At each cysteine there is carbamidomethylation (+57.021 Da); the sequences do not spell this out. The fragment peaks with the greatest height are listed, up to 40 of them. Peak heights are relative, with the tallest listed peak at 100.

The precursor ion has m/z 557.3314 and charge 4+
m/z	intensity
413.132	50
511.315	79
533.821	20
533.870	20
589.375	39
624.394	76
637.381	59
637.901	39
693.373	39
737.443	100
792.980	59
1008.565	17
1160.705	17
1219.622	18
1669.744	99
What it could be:
* HFILLESLLNAVYKKPAAAK	60%
Peak assignments: b9(2+) (533.821), b5 (624.394), y12(2+) (637.381), y14(2+) (737.443)

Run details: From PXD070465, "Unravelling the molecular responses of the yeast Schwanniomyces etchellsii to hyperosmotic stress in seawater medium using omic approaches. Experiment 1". Sample details: organism: Schwanniomyces etchellsii; strain: CECT 11406; material: yeast cells. Cleavage enzyme: trypsin. Run on TripleTOF 6600+.